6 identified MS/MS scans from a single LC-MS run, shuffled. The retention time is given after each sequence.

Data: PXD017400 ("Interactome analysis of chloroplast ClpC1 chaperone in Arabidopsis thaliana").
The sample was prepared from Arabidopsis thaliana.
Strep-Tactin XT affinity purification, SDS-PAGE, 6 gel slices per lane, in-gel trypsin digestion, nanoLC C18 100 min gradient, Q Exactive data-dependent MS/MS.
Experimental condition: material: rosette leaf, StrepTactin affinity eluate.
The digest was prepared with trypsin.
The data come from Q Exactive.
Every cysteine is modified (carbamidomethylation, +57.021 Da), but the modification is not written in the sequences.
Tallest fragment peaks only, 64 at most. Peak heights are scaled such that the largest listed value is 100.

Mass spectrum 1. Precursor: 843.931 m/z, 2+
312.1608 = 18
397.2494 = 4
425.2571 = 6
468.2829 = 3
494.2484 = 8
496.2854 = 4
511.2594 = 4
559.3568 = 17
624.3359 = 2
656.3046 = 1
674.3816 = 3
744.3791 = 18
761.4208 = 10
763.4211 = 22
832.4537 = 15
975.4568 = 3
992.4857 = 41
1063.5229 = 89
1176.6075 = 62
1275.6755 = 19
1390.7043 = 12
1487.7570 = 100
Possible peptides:
#1 AQPDVIACASDGILTR (near certain, 99%)
Fragment annotation: y5 = 559.3568 | b6 = 624.3359 | internal PDVIAC = 656.3046 | y6 = 674.3816 | y14^2 = 744.3791 | y7 = 761.4208 | y8 = 832.4537 | y9-NH3 = 975.4568 | y9 = 992.4857 | y10 = 1063.5229 | y11 = 1176.6075 | y12 = 1275.6755 | y13 = 1390.7043 | y14 = 1487.7570
Recorded at 32.5 min

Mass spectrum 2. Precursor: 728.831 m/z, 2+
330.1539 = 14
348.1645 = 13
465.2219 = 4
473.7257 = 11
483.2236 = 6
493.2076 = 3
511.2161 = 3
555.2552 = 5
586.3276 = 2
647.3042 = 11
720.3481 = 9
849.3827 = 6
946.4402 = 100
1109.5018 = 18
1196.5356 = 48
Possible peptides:
#1 YPSYPESNGTWR (near certain, 99%)
Fragment annotation: y8^2 = 473.7257 | a4 = 483.2236 | b4-H2O = 493.2076 | b4 = 511.2161 | y9^2 = 555.2552 | y11^2 = 647.3042 | y6 = 720.3481 | y7 = 849.3827 | y8 = 946.4402 | y9 = 1109.5018 | y10 = 1196.5356
Recorded at 25.9 min

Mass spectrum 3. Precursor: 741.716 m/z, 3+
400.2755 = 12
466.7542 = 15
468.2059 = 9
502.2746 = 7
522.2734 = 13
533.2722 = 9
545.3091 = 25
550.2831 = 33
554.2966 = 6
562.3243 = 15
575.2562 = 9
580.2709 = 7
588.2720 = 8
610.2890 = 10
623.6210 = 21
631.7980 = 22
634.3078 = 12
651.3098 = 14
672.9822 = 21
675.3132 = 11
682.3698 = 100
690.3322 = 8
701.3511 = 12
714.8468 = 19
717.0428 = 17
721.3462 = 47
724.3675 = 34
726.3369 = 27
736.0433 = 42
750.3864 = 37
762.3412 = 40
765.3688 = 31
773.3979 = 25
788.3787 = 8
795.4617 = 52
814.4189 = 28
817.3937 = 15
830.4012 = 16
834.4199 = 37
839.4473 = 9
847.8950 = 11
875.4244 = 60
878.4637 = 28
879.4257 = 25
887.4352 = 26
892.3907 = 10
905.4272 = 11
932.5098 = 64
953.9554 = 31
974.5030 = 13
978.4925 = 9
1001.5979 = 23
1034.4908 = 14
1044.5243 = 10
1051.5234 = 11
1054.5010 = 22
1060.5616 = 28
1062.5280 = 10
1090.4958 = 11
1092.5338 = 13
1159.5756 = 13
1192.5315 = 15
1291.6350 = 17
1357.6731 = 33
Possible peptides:
#1 (pyro)-QGEGLKQYYLQHIHELQR (near certain, 99%)
Fragment annotation: y7^2 = 466.7542 | b5 = 468.2059 | y8-NH3^2 = 522.2734 | y4 = 545.3091 | y5 = 682.3698 | b12^2 = 714.8468 | b7 = 724.3675 | precursor-NH3^3 = 736.0433 | y11^2 = 750.3864 | y6 = 795.4617 | y12^2 = 814.4189 | y13^2 = 878.4637 | b8 = 887.4352 | y7 = 932.5098 | y8 = 1060.5616 | b11 = 1291.6350
Recorded at 31.1 min

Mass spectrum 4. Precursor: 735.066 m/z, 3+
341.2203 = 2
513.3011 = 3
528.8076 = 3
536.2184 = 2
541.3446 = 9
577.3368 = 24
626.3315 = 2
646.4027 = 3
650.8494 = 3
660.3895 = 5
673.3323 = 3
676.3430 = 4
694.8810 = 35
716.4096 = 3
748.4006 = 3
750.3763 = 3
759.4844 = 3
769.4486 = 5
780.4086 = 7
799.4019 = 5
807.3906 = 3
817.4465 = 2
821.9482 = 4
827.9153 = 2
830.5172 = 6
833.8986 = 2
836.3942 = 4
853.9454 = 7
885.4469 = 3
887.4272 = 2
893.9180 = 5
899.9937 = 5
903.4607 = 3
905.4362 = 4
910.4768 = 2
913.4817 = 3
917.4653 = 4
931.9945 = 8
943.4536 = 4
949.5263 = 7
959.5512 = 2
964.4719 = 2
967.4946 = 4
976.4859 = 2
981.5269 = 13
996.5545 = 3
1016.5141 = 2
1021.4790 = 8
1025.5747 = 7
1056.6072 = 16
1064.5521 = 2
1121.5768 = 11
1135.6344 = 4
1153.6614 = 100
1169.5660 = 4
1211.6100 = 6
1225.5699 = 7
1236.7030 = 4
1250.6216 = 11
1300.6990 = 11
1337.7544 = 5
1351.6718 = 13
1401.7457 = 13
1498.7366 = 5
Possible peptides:
#1 IQVGVFSATM(ox)PPEALEITRK (near certain, 99%)
Fragment annotation: b3 = 341.2203 | y9^2 = 528.8076 | y10^2 = 577.3368 | y11^2 = 650.8494 | y6 = 759.4844 | y14^2 = 780.4086 | y15-CH4SO^2 = 821.9482 | y7 = 830.5172 | y15^2 = 853.9454 | y17-CH4SO^2 = 899.9937 | y17^2 = 931.9945 | y18-CH4SO^2 = 949.5263 | y8 = 959.5512 | y18^2 = 981.5269 | y9 = 1056.6072 | y10-H2O = 1135.6344 | y10 = 1153.6614 | y11-CH4SO = 1236.7030 | y11 = 1300.6990 | y12-CH4SO = 1337.7544 | y12 = 1401.7457
Recorded at 33.6 min

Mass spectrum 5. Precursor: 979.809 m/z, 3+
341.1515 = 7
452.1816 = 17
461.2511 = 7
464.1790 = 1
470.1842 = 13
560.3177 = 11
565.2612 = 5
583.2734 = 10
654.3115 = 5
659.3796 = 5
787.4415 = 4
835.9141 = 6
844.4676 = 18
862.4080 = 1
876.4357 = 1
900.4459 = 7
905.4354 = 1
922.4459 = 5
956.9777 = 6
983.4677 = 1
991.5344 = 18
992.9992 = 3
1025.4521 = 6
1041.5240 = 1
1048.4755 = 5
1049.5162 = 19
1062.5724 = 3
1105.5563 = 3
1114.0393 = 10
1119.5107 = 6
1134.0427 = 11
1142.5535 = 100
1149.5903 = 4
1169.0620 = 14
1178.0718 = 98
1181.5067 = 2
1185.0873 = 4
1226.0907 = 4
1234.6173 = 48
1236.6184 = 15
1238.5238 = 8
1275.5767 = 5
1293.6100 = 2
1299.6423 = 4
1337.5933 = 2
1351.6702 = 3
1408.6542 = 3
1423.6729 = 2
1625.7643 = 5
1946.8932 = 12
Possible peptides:
#1 (pyro)-QAGTELAGENALERYDSSAFGQVVATNR (near certain, 99%)
Fragment annotation: b4 = 341.1515 | b5-H2O = 452.1816 | y4 = 461.2511 | b5 = 470.1842 | y5 = 560.3177 | b6-H2O = 565.2612 | b6 = 583.2734 | b7 = 654.3115 | y6 = 659.3796 | y7 = 787.4415 | y15^2 = 835.9141 | y8 = 844.4676 | y16^2 = 900.4459 | y17^2 = 956.9777 | y9 = 991.5344 | b11 = 1025.4521 | y19^2 = 1049.5162 | y10 = 1062.5724 | y20^2 = 1114.0393 | y21-NH3^2 = 1134.0427 | y21^2 = 1142.5535 | y11 = 1149.5903 | y22-H2O^2 = 1169.0620 | y22^2 = 1178.0718 | y23-NH3^2 = 1226.0907 | y23^2 = 1234.6173 | y12 = 1236.6184 | y13 = 1351.6702 | b14 = 1423.6729 | b19 = 1946.8932
Recorded at 39.5 min

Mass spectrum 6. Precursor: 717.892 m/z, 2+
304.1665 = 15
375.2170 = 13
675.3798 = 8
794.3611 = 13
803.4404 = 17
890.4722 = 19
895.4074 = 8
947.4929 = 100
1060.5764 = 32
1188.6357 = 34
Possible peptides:
#1 VFGAIGSGASSVVQR (near certain, 99%)
Fragment annotation: b3 = 304.1665 | y6 = 675.3798 | y8 = 803.4404 | y9 = 890.4722 | y10 = 947.4929 | y11 = 1060.5764 | y13 = 1188.6357
Recorded at 27.2 min